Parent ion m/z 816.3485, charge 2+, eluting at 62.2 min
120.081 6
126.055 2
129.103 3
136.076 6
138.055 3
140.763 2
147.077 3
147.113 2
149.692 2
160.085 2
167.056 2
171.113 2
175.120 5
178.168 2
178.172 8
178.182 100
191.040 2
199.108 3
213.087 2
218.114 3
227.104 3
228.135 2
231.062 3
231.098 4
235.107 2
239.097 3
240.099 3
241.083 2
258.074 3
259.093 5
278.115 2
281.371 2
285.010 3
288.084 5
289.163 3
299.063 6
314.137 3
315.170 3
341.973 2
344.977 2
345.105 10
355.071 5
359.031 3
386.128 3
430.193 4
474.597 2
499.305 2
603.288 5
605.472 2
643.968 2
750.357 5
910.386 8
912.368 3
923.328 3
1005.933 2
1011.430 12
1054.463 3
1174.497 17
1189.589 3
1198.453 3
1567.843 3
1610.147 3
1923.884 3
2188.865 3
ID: N[Deamidated]DGGIYTC[Carbamidomethyl]FAENNR
Probability: 98%
Molecular formula: C67H98N20O26S
Backbone bonds with an ion: 10 of 13
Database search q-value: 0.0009
Residues whose order the peaks leave open: N1-D2, A10-N12
Explained peaks: 175.120 y1 | 289.163 y2 | 603.288 y5 | 750.357 y6 | 910.386 y7 | 1011.430 y8 | 1174.497 y9 | 231.062 b2 | 288.084 b3 | 345.105 b4 | 228.135 internal-GGI | 120.081 F immonium | 136.076 Y immonium

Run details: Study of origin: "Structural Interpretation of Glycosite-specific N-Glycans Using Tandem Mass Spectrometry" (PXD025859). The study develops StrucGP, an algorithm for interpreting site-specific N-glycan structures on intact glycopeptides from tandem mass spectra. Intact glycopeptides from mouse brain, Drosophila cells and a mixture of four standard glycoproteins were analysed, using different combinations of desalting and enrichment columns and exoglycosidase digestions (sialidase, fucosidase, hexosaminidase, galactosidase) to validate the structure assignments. Conditions of this sample: organism: Mus musculus; material: brain; treatment: fucosidase. Protease for the digest: trypsin. Instrument and fragmentation method: Orbitrap Fusion Lumos, HCD.